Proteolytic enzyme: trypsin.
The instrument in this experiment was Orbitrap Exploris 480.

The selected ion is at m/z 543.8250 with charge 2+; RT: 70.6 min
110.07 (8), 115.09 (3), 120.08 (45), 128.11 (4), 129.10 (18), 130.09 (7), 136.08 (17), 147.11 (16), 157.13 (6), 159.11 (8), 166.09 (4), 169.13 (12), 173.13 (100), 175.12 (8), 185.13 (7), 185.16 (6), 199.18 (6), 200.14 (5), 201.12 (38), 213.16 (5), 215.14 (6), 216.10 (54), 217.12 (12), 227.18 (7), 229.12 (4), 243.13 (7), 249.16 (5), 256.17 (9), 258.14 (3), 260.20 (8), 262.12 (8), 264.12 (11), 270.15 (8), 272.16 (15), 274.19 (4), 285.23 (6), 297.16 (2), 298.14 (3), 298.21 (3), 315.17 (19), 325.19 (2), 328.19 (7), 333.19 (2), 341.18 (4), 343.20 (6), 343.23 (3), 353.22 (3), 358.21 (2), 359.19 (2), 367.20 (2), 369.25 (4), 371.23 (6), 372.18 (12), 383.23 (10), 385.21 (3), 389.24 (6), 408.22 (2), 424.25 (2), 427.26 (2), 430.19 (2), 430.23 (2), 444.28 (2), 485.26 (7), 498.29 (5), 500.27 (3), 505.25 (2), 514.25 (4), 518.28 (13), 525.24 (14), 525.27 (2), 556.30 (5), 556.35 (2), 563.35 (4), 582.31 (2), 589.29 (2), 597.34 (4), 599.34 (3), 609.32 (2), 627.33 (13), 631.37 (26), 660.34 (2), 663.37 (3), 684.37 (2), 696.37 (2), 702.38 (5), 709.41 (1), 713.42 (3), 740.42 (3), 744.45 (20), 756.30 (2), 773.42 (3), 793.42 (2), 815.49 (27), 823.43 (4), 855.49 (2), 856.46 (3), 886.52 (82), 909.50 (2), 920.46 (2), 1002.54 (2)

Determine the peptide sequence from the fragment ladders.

At charge 2+, a precursor m/z of 543.8250 gives a neutral mass of 1085.635 Da.

Series: y; read from: C-terminus; start: water plus a proton (19.018):
y1 147.11: +128.09 = K
y2 260.20: +113.09 = L/I
y3 389.24: +129.04 = E
y4 518.28: +129.04 = E
y5 631.37: +113.09 = L/I
y6 744.45: +113.08 = L/I
y7 815.49: +71.04 = A
y8 886.52: +71.03 = A
Delta mass, final y ion to intact peptide (MH+): 200.12 = a gap that may be L/I + S, or T + V (this step gives no order)

In the b series, reading runs from the N-terminus and begins at a proton (1.007):
b2 201.12: +200.11 = a gap that may be L/I + S, or T + V (this step gives no order)
b3 272.16: +71.04 = A
b4 343.20: +71.04 = A

From these steps alone: <gap 200.11>AALLEELK. Any L could be I.

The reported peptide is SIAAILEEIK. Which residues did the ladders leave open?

SI accounts for the 200.11 gap (calc. 200.116).
Calculated mass 1085.633 Da; observed 1085.635 Da.

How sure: confident, 99%
Assigned peaks:
129.10 y1-H2O
130.09 y1-NH3
147.11 y1
157.13 internal IA-CO
173.13 a2
185.13 internal IA
199.18 internal IL-CO
201.12 b2
215.14 internal LE-CO
227.18 internal IL
243.13 internal LE
256.17 internal IAA
260.20 y2
272.16 b3
298.21 internal AIL
325.19 b4-H2O
343.20 b4
369.25 internal IAAI
371.23 y3-H2O
372.18 internal LEE
389.24 y3
427.26 internal AILE
485.26 internal ILEE
500.27 y4-H2O
518.28 y4
631.37 y5
744.45 y6
815.49 y7
886.52 y8